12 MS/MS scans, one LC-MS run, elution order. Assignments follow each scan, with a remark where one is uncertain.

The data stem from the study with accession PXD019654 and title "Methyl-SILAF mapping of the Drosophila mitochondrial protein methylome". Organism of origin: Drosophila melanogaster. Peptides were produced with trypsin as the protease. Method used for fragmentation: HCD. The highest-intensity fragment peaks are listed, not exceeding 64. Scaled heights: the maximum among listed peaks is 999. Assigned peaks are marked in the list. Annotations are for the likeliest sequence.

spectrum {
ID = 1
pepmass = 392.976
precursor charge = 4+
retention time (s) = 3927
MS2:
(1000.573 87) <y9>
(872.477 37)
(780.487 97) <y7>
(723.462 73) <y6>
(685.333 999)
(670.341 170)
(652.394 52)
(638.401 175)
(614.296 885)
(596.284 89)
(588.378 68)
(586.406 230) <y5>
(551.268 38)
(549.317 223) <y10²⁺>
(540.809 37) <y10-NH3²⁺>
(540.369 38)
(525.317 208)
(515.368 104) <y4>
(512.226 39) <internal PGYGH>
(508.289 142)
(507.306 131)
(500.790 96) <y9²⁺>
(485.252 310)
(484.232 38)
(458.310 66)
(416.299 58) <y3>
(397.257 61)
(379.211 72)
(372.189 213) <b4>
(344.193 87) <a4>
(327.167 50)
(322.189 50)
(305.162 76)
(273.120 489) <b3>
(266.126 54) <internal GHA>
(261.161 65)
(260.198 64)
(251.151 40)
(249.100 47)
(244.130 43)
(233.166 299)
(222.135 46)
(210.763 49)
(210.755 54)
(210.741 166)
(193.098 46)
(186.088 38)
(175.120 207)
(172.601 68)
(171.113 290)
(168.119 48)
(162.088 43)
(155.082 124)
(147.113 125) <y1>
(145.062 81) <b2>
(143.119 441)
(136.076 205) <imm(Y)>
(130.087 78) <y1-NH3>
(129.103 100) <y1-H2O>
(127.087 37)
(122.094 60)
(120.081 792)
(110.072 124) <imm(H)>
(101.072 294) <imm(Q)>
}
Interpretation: SGQVVPGYGHAVLRK as its M+1 isotope
How sure: 0.99
PTMs: none
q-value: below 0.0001
Residues the ladder does not order: S1-G2, G7-Y8, L13-R14

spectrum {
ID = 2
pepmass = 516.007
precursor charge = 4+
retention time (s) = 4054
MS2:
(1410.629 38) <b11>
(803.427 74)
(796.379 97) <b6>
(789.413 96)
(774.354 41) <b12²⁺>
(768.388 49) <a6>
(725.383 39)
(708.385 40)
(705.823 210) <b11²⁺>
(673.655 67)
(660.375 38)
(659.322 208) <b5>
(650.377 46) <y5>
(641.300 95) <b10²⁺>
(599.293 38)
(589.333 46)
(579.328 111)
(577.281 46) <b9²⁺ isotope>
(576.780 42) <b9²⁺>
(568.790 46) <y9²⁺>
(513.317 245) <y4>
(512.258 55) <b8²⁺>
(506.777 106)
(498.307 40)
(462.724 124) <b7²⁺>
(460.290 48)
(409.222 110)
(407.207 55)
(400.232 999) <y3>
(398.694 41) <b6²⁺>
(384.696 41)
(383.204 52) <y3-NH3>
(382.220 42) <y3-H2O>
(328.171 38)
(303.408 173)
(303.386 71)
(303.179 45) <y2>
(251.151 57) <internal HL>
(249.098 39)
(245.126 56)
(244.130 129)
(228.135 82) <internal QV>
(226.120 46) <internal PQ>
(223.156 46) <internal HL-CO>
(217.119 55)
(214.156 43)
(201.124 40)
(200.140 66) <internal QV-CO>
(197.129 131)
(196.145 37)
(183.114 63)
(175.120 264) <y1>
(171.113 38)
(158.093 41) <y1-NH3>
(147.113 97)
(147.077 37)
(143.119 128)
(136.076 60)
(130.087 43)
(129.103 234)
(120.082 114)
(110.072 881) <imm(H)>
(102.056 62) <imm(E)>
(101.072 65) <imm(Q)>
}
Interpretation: MREIEHQVEEEHLPQR as its M+1 isotope
How sure: 0.99
PTMs: none
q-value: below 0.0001
Residues the ladder does not order: M1-E5

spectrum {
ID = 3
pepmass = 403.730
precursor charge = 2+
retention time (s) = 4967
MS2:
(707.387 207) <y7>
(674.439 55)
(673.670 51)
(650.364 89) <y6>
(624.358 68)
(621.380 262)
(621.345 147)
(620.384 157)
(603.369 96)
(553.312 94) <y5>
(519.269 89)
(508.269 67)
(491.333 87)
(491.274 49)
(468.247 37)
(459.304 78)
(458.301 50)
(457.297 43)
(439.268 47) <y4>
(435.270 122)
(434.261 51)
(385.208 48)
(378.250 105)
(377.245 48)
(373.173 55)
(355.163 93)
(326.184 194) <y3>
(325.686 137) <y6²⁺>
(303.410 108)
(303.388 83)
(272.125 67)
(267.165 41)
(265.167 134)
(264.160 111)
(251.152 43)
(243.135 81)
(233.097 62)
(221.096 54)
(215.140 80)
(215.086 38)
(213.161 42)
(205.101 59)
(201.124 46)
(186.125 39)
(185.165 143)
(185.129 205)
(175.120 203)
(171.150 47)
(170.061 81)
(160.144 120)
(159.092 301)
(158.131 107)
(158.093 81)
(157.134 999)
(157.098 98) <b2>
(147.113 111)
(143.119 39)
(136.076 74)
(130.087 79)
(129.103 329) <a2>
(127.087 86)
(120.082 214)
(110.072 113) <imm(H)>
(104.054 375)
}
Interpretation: VGPNLHGL
How sure: 0.85
PTMs: none
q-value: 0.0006
Termini: one end was not made by the enzyme
Residues the ladder does not order: H6-L8

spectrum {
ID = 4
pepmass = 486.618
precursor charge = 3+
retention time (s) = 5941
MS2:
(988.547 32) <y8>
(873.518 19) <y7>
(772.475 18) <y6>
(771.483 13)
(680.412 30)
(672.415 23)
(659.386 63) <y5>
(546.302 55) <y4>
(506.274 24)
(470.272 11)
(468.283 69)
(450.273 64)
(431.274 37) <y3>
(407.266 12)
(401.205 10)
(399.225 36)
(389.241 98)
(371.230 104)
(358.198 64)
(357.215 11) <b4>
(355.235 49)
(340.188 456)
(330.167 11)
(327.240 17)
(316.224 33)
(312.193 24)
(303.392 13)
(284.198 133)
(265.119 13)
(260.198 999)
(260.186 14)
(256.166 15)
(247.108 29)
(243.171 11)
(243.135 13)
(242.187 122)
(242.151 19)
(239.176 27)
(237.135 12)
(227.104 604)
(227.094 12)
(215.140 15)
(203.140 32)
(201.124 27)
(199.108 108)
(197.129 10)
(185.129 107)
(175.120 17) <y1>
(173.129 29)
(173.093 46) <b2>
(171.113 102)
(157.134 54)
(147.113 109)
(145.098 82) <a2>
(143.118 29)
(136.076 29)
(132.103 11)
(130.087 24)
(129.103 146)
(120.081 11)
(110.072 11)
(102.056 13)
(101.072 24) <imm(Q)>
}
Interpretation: TALAIDTIIN(deam)QKR
How sure: 0.90
PTMs: deamidation on N10
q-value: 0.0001
Residues the ladder does not order: T1-A2, L3-A4, Q11-K12

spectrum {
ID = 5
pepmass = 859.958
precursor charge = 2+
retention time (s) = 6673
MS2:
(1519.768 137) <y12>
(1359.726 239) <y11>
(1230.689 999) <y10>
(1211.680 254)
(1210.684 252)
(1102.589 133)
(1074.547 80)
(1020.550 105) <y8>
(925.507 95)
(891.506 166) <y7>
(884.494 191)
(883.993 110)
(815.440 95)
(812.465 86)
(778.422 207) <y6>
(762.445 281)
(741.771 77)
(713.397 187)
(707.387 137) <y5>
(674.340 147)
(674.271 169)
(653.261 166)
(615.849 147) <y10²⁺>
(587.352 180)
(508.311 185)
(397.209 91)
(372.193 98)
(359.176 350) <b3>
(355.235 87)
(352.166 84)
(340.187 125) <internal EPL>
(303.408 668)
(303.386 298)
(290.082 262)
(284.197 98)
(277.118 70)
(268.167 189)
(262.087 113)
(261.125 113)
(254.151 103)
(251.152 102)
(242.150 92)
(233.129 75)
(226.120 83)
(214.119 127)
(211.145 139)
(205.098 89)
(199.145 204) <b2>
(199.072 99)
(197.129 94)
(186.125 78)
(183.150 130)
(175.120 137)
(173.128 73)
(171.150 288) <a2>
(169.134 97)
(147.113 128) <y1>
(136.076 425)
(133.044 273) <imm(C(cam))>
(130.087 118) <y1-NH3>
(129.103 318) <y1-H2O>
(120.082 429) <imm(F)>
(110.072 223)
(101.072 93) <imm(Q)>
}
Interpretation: VVC(cam)EPLELAQEFRK as its M+1 isotope
How sure: 0.99
PTMs: carbamidomethylation on C3
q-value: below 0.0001
Residues the ladder does not order: P5-L6, Q10-R13

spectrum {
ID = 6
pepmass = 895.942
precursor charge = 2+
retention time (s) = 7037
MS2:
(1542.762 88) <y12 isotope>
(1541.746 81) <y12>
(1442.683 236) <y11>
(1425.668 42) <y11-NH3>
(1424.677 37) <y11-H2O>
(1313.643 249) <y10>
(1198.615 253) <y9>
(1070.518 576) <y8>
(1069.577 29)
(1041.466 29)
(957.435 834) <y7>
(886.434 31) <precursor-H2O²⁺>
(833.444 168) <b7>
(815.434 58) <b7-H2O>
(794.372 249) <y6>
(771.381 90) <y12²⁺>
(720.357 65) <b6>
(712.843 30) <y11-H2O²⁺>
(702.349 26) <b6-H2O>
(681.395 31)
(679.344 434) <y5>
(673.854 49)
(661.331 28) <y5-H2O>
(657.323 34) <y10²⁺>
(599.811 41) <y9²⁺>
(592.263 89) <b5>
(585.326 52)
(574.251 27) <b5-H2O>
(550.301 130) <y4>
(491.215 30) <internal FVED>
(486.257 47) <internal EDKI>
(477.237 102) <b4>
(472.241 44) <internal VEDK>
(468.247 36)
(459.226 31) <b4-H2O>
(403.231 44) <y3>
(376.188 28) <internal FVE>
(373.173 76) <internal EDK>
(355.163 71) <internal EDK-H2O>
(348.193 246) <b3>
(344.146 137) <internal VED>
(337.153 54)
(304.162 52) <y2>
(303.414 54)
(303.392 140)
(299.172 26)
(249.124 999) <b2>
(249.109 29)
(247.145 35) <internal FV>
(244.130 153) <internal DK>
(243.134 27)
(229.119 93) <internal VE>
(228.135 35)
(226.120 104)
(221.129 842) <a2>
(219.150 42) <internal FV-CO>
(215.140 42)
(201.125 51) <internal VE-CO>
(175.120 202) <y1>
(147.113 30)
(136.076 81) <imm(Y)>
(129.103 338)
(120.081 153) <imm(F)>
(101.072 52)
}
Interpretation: TFVEDKIYDEFVER as its M+1 isotope
How sure: 0.99
PTMs: none
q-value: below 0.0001
Residues the ladder does not order: T1-F2

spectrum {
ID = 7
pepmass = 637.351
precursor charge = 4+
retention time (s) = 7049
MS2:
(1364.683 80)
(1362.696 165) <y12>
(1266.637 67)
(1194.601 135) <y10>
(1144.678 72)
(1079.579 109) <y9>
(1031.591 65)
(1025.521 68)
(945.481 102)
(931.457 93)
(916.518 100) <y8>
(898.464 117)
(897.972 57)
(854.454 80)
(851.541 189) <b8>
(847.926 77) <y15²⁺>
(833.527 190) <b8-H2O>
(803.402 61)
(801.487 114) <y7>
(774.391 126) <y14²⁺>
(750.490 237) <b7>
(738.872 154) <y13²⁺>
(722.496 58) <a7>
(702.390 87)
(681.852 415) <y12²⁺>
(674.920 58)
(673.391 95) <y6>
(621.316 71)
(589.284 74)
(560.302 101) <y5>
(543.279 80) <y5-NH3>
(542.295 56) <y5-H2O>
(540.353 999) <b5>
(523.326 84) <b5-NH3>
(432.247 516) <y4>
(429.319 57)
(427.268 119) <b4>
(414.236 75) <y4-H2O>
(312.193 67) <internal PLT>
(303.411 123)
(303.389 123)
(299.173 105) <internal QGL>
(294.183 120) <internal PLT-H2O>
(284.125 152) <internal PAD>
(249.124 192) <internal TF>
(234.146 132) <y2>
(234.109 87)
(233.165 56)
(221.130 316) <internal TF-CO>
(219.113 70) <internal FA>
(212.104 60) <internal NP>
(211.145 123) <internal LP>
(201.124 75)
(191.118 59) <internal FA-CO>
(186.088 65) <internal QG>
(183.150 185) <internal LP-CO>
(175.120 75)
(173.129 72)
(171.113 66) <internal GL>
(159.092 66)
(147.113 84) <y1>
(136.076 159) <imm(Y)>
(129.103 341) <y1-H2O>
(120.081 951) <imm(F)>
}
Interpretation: KQGLLPLTFANPADYDKIQPTSK as its M+1 isotope
How sure: 0.99
PTMs: none
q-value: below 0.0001
Residues the ladder does not order: K1-L4, P6-L7, P12-A13, P20-T21

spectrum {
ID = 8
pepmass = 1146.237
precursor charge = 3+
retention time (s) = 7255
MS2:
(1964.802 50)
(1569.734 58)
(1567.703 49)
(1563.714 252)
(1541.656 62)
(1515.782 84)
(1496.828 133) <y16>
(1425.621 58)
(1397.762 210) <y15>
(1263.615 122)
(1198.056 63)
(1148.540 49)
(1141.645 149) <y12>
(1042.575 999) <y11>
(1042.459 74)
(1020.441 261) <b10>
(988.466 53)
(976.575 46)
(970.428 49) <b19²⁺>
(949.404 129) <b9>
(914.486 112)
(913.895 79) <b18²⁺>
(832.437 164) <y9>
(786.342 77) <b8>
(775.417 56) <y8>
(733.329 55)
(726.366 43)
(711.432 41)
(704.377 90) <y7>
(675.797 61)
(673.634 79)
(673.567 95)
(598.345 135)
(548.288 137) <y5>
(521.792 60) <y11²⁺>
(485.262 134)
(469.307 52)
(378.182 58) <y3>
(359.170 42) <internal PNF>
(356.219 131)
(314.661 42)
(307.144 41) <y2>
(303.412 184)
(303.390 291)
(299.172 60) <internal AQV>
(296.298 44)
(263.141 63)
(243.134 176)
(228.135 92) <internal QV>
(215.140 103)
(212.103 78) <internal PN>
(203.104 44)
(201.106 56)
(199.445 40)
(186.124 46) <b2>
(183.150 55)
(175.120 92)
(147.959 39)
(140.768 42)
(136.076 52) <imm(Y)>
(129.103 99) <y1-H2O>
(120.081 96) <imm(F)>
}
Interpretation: GKGGSMHMYAPNFYGGNGIVGAQVPLGAGVGLAC(cam)K as its M+1 isotope
How sure: 0.85
PTMs: carbamidomethylation on C34
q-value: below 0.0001
Residues the ladder does not order: G1-K2, G3-M8, P11-G18, G21-Q23, P25-L26, G29-V30, G31-L32, C34-K35

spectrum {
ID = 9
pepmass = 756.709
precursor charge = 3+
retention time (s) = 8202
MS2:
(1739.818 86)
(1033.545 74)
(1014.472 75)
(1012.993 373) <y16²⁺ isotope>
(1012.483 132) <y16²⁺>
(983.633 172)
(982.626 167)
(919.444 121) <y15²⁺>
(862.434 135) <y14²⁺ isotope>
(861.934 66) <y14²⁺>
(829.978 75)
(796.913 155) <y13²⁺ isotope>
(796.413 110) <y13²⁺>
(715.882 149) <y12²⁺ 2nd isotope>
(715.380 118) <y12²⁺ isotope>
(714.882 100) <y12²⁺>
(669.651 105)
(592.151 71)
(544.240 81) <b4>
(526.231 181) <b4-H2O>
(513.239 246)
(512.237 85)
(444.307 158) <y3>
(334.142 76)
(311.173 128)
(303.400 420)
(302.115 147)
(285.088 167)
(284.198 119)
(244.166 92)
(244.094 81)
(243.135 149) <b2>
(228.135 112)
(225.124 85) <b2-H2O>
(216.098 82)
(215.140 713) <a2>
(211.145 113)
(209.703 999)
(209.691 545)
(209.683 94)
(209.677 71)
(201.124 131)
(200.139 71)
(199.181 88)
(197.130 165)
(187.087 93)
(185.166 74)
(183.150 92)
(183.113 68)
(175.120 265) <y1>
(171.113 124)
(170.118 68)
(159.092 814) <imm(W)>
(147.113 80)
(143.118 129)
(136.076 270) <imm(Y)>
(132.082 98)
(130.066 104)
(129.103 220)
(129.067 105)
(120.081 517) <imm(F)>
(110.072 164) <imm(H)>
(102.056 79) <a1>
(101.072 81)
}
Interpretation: EIWDMYGVFFANHPDLRR as its M+2 isotope
How sure: 0.90
PTMs: none
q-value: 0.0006
Residues the ladder does not order: E1-I2, G7-D15, L16-R17

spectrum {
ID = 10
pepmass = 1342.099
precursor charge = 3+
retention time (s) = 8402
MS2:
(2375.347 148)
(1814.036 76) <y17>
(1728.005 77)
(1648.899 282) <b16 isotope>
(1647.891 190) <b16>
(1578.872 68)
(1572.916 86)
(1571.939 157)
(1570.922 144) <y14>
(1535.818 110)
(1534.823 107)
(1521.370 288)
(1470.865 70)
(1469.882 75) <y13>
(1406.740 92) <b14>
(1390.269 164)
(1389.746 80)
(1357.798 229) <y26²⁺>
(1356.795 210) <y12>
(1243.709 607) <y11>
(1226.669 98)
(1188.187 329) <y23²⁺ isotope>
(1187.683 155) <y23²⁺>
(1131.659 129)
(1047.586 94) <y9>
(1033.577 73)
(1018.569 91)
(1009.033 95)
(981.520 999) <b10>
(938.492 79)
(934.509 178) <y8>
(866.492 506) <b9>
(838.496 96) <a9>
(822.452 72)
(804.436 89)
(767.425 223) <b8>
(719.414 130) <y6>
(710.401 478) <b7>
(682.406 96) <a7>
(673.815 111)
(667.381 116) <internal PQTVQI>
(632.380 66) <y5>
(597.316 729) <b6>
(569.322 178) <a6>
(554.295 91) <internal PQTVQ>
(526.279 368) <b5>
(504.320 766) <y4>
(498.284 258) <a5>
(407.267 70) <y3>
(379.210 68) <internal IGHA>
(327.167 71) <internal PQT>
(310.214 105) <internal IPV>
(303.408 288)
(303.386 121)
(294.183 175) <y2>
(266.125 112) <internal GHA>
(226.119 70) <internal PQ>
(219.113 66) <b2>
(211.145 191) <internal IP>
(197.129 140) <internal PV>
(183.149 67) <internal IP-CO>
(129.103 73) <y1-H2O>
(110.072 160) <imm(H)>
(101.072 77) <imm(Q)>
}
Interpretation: AFIGHALGVDPQTVQIPVIGGHSGVTILPVLSQSQPLFK as its M+3 isotope
How sure: 0.80
Alternatives: AFIGHALGVDPQTVQ(deam)IPVIGGHSGVTILPVLSQSQPLFK as its M+2 isotope (0.10)

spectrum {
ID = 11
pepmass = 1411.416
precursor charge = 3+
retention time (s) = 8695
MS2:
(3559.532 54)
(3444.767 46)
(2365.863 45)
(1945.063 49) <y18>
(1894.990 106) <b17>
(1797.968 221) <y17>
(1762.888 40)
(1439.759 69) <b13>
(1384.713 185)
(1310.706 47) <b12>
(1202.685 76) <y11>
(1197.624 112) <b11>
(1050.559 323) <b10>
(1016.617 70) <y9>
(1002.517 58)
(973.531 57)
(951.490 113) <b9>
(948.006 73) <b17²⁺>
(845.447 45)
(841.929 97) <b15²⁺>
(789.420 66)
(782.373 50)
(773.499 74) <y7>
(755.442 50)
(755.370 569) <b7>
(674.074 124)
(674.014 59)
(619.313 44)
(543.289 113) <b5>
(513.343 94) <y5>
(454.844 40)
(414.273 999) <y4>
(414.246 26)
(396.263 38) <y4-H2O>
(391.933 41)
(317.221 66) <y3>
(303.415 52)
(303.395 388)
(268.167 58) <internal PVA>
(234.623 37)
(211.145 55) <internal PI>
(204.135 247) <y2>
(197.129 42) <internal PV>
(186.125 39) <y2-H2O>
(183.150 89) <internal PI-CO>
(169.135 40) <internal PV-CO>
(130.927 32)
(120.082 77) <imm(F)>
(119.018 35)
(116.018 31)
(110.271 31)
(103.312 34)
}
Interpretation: SAIRDPDPVVFLENELVYGTAFPVADNVADKDFLVPIGK as its M+1 isotope
How sure: 0.90
PTMs: none
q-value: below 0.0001
Residues the ladder does not order: S1-D5, P6-D7, P8-V9, N14-E15, L16-V17, Y18-A21, P23-V28, A29-D30, K31-D32, F33-L34, G38-K39

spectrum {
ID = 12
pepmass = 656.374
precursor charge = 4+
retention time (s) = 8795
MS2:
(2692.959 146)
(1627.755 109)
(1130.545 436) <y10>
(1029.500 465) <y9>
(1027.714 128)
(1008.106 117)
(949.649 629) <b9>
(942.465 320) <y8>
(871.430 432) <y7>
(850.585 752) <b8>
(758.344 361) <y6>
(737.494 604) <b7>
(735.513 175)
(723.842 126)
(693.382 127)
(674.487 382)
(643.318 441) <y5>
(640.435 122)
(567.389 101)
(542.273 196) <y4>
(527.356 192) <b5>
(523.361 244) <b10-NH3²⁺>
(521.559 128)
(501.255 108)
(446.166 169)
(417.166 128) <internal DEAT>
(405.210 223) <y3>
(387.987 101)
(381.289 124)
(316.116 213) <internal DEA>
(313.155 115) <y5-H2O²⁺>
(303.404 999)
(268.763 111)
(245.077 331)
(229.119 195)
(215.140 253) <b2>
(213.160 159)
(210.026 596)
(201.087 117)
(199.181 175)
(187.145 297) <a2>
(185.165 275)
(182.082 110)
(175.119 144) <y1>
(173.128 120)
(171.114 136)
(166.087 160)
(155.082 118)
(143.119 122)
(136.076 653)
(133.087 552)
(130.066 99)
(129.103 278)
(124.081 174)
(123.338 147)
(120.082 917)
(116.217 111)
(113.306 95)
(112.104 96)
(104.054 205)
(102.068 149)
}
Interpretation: TLLKAPIIVLLDEATSALDTHTER as its M+2 isotope
How sure: 0.99
PTMs: none
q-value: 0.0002
Residues the ladder does not order: T1-L2, L3-A5, P6-I7, L10-A14, T22-E23